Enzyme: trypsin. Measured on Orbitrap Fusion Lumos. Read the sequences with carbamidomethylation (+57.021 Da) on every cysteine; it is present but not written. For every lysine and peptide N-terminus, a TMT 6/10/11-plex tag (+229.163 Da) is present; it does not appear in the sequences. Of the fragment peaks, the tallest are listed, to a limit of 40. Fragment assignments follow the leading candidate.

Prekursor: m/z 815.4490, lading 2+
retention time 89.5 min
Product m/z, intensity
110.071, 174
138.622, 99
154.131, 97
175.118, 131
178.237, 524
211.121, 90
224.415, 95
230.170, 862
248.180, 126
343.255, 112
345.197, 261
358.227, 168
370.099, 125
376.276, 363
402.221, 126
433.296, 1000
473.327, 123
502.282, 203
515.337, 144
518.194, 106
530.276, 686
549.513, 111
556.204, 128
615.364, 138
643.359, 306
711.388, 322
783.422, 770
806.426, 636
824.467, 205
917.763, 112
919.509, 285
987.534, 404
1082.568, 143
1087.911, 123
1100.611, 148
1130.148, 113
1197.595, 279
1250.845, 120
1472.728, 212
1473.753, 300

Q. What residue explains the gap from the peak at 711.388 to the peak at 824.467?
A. The two peaks differ by 113.079; this matches leucine or isoleucine (L/I), residue mass 113.084.

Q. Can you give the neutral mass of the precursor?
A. Computed: 1628.883 Da. Method: (m/z − 1.00728) × 2.

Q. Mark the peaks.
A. y1 at 376.276, y2 at 433.296, y4 at 711.388, y5 at 824.467, y6 at 987.534, y7 at 1100.611, b1 at 345.197, b2 at 402.221, b3 at 530.276, b4 at 643.359, b5 at 806.426, b6 at 919.509, b7 at 1082.568, b8 at 1197.595, a3 at 502.282, a4 at 615.364, tag ion at 230.170

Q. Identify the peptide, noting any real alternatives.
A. DGQIYIYDGK
Chance of being right: 99%